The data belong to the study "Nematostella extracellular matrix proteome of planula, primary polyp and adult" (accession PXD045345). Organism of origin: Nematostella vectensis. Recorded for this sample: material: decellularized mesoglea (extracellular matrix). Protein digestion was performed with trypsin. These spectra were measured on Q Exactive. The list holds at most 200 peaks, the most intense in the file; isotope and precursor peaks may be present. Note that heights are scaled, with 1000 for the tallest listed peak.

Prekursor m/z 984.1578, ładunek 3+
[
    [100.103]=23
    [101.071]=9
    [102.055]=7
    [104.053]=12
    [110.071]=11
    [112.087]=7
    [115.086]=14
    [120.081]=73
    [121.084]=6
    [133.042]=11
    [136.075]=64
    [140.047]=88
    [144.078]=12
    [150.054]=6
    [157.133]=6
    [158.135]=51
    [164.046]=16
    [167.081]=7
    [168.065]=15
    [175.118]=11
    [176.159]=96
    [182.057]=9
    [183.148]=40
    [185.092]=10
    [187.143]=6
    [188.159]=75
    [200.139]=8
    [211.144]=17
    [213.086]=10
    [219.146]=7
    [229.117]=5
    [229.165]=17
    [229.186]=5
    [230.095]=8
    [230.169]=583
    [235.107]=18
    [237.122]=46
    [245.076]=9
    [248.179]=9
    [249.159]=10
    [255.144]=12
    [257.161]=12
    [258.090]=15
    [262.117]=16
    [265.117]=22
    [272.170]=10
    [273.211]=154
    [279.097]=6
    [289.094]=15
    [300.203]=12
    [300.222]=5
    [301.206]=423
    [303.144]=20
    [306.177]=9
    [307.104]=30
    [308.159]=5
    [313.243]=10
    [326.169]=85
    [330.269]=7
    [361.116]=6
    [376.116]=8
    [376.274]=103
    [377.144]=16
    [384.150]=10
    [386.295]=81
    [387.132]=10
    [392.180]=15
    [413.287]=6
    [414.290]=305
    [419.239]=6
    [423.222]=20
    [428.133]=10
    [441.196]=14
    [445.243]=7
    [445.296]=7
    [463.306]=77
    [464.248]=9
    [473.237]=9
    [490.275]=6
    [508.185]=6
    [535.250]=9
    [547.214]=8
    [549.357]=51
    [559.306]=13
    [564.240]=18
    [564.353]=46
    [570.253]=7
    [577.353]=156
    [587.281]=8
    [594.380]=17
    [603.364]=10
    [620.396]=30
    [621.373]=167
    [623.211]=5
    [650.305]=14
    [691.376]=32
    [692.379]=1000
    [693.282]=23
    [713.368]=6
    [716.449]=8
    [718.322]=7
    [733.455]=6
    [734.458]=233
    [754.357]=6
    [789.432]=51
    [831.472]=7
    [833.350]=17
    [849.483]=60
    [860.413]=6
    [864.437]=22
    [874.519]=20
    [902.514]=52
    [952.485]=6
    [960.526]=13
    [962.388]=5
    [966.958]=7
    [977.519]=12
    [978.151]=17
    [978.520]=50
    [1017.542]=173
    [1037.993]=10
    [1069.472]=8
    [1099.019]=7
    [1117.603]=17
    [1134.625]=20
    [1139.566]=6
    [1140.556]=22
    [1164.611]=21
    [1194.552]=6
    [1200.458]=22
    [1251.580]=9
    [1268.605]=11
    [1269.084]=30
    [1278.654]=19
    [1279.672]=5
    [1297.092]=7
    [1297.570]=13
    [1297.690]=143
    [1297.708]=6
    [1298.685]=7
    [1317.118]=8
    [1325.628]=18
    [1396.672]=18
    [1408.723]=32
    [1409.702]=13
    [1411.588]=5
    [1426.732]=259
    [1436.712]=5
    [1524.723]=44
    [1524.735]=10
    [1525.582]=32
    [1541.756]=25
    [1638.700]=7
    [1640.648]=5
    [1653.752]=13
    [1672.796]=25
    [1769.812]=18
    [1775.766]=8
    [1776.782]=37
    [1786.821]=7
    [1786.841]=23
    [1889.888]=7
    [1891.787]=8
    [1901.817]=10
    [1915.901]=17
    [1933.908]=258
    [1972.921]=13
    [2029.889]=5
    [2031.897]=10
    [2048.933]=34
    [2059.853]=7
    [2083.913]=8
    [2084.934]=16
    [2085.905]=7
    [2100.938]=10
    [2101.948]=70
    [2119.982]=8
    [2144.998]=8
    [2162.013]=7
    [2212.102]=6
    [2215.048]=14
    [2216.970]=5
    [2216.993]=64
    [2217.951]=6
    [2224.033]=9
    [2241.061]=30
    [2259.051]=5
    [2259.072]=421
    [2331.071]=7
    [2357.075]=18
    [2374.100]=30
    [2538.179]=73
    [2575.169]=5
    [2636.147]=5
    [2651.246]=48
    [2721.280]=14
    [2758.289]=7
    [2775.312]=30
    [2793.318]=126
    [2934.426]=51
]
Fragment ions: y1 +K(tmt) 376.27; y2 +S 463.31; y3 +T 564.35; y4 +G 621.37; y5 +I 734.46; y6 +D 849.48; y7 +E 978.52; y8 +R 1134.63; y9 +Y 1297.69; y10 +E 1426.73; y11 +D 1541.76; y12 +M 1672.80; y13 +N 1786.84; y14 +F 1933.91; y15 +D 2048.93; y16 +I 2162.01; y17 +P 2259.07; y18 +D 2374.10; y19^2+ +Y 1269.08; y20^2+ +L 1325.63; b1 +(tmt)-A 301.21; b2 +L 414.29; b3 +Y 577.35; b4 +D 692.38; b5 +P 789.43; b6 +I 902.51; b7 +D 1017.54; b8 +F 1164.61; b9 +N 1278.65; b10 +M 1409.70; b11 +D 1524.72; b12 +E 1653.75; b14 +YR 1972.92; b15 +E 2101.95; b16 +D 2216.99; b20 2575.17; y2-H2O 445.30; y4-H2O 603.36; y5-H2O 716.45; y6-H2O 831.47; y8-NH3 1117.60; y8-NH3^2+ 559.31; y10-H2O 1408.72; y11-NH3 1524.74; y13-NH3 1769.81; y14-H2O 1915.90; y15-NH3 2031.90; y16-NH3 2145.00; y17-H2O 2241.06; y18-NH3 2357.08; y20-NH3^2+ 1317.12; b15-NH3 2084.93; a1 273.21; a2 386.30; a3 549.36; a6 874.52; p-H2O^3+ 978.15; internal PI-CO 183.15; internal DP-CO 185.09; internal PI 211.14; internal DP 213.09; internal ID 229.12; internal DE 245.08; internal FN 262.12; internal YD 279.10; internal DPI 326.17; internal NMD 361.12; internal MDE 376.12; internal DFN 377.14; internal LYD 392.18; internal DPID 441.20; internal PIDF 473.24; internal DFNM 508.19; internal DEYR 564.24; internal PIDFN 587.28; internal PIDFNM 718.32; E immonium 102.06; M immonium 104.05; R-NH3 immonium 112.09; F immonium 120.08; Y immonium 136.08; cleaved tag 230.17; F immonium M+1 121.08; y9 M+1 1298.69
First choice: (tmt)-ALYDPIDFNMDEYREDIGTSK(tmt), probability 0.99
Modifications: a TMT 6/10/11-plex tag on the N-terminus and a TMT 6/10/11-plex tag on K21
Calculated mass: 2949.4472 Da
Error: +1.5 ppm
Measured neutral mass: 2949.452 Da
Order not shown by the fragments: none